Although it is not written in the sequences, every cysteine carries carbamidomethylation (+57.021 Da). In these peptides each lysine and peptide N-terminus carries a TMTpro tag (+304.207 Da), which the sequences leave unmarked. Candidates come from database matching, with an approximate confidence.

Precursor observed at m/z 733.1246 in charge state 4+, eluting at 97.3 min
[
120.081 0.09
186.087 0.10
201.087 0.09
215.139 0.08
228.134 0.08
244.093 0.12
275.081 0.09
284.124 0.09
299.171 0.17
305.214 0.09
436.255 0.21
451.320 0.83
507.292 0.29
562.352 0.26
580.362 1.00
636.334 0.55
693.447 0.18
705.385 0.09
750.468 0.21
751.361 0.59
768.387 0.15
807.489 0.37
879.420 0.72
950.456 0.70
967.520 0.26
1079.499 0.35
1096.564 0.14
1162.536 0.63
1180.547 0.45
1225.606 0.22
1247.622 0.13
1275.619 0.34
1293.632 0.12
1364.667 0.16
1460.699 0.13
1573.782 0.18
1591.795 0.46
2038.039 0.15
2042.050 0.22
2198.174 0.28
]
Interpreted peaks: 451.32 y1, 580.36 y2, 693.45 y3, 750.47 y4, 807.49 y5, 967.52 y6, 1096.56 y7, 1225.61 y8, 1247.62 y20^2, 436.26 b1, 507.29 b2, 636.33 b3, 751.36 b4, 879.42 b5, 950.46 b6, 1079.50 b7, 1180.55 b8, 1293.63 b9, 1364.67 b10, 1591.80 b12, 562.35 y2-H2O, 1162.54 b8-H2O, 1275.62 b9-H2O, 1460.70 b11-H2O, 1573.78 b12-H2O, 186.09 internal-AN, 201.09 internal-AE, 215.14 internal-TI, 228.13 internal-NL, 244.09 internal-DQ, 275.08 internal-CGG, 299.17 internal-IAN, 305.21 cleaved tag
Sequences that fit: {"MAEDQAETIANLIEECGGLEK": "99%"}
PTMs: only the fixed ones | Formula: C111[13C]14H207N27[15N]4O44S2 | Intensity explained: 90% | Cleavages seen: 19 of 20 | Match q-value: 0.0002 | Source protein: Karyopherin subunit alpha 4 (Kpna4, F7FQB8) | Location: 541-561 | Taxon: Rattus norvegicus | Residues the ladder does not order: N11-L12

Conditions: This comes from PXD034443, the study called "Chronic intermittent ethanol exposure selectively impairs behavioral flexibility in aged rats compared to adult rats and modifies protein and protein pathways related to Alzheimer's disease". Taxonomy: Rattus norvegicus. Digestion protease: trypsin. Source instrument: Q Exactive HF.